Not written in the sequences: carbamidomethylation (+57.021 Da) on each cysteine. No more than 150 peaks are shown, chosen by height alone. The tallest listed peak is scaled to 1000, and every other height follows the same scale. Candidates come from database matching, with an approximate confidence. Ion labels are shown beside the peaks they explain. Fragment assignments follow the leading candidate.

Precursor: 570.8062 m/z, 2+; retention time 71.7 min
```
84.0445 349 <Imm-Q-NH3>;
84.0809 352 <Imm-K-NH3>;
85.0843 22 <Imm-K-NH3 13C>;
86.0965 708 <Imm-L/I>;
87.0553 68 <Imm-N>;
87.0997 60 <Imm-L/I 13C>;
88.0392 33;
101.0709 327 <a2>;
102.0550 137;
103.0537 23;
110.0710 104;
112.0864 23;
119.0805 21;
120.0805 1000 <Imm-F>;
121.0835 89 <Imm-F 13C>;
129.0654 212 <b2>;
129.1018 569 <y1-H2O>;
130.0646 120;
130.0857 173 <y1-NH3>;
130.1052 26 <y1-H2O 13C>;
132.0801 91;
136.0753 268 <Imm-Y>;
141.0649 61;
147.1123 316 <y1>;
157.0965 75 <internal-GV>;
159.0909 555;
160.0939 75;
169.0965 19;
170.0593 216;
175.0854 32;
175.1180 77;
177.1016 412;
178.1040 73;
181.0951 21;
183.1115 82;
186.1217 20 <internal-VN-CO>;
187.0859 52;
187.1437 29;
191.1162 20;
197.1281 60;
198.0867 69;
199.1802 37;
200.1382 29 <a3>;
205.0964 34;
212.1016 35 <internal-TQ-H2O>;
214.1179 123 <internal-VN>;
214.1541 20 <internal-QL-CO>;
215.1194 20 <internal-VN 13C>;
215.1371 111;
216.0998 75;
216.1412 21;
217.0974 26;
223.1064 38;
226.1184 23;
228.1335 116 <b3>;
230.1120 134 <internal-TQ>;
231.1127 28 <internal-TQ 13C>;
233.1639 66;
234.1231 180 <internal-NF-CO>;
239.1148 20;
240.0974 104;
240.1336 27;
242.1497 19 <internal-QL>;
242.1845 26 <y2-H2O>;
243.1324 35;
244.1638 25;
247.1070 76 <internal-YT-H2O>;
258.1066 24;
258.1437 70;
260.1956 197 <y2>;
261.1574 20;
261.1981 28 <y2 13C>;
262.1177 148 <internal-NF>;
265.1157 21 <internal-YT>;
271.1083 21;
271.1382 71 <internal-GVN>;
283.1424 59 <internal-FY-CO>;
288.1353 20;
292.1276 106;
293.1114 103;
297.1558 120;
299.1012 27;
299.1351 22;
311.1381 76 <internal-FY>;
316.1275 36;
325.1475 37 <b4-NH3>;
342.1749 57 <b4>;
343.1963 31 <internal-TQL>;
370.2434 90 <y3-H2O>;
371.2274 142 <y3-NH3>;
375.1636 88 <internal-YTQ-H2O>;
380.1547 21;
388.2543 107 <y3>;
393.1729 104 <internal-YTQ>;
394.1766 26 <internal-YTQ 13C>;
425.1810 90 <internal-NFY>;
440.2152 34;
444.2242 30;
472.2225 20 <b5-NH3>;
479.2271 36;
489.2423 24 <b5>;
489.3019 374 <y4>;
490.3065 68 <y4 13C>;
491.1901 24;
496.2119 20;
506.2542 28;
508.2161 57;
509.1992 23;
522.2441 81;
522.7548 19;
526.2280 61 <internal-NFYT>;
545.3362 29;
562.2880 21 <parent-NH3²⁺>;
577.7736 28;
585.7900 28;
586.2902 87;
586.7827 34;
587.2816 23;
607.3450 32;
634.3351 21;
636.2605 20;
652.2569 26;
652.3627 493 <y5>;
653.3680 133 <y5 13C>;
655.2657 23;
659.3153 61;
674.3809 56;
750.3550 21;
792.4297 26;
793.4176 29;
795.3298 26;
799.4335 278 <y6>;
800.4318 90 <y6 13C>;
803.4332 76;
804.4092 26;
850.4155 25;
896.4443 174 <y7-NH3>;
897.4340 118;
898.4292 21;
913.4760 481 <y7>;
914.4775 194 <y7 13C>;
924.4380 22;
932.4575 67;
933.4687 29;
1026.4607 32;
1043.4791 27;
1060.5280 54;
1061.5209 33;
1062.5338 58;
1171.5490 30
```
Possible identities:
1) AGVNFYTQLK, confident, 99%
Modifications: none
Precursor error: +0.3 ppm
Explained intensity: 64%
Bonds covered: 8 of 9
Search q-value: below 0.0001

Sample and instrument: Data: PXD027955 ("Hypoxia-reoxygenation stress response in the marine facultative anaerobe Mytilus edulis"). In terms of species, the sample is from Mytilus edulis. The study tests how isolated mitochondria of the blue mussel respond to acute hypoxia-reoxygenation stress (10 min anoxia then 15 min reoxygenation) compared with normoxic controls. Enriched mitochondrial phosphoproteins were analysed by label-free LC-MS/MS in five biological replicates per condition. Experimental condition: material: digestive gland mitochondria; extract: phosphoprotein enrichment; treatment: normoxic control. Protease for the digest: trypsin. Acquisition instrument: Q Exactive.